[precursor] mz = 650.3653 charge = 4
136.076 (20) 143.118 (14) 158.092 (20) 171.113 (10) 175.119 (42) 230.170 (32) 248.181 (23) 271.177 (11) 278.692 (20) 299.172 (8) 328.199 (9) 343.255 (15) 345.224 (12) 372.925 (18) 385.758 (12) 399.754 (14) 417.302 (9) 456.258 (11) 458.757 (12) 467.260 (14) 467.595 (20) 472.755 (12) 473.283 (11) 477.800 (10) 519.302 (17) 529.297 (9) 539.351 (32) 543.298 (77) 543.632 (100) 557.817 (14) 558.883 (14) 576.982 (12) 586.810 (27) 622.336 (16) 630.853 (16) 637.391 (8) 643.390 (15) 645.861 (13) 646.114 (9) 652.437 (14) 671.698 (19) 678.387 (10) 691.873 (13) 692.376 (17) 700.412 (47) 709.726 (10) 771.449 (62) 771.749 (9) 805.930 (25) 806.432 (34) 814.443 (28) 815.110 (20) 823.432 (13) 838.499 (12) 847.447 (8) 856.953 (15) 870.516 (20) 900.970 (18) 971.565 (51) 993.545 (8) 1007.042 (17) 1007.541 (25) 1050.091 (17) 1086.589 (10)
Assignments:
int VA-CO 143.118
y1-NH3 158.092
int VA 171.113
y1 175.119
intact tag 230.170
y2-NH3 271.177
b3(2+) 278.692
int GLQ 299.172
y3-NH3 328.199
b1 343.255
y3 345.224
b5(2+) 399.754
y4-NH3 456.258
b10(3+) 467.260
b10(3+) iso1 467.595
y4 473.283
b7(2+) 477.800
b3-NH3 539.351
b12(3+) 543.298
b12(3+) iso1 543.632
b8(2+) 557.817
b13(3+) 576.982
b9(2+) 622.336
y6 643.390
parent-H2O(4+) 645.861
parent-NH3(4+) 646.114
b4-NH3 652.437
b17(3+) 671.698
y13(2+) 678.387
b10-NH3(2+) 691.873
b10-NH3(2+) iso1 692.376
y7 700.412
y8 771.449
b12-NH3(2+) 805.930
b12-NH3(2+) iso1 806.432
b12(2+) 814.443
b6-NH3 838.499
y9 870.516
y17(2+) 900.970
y10 971.565
b17(2+) 1007.042
b17(2+) iso1 1007.541
y11 1086.589
Best candidate: [TMT6plex]-LGRLEGVC[Carbamidomethyl]ERLDTVAGGLQGLR
Estimated confidence: 99%
Other possibilities: none found
PTMs: a TMT 6/10/11-plex tag on the N-terminus and carbamidomethylation on C8; Theoretical neutral mass: 2597.4274 Da; Mass error: +1.8 ppm; Intensity explained: 77%; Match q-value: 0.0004; Organism: Homo sapiens; Measured neutral mass: 2597.432 Da; Stretches of unproven order: G2-R3, L4-E5, G6-V7, G20-L21

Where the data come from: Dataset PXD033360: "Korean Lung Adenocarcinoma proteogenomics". The sample was taken from Homo sapiens. Conditions of this sample: material: lung tissue; clinical group: never-smoker lung adenocarcinoma without EGFR or ALK alteration; extract: tryptic peptides, high-pH reversed-phase fraction, global proteome; fraction: 6. The proteins underwent trypsin digestion. Instrument used: Q Exactive. Fragmentation used: HCD.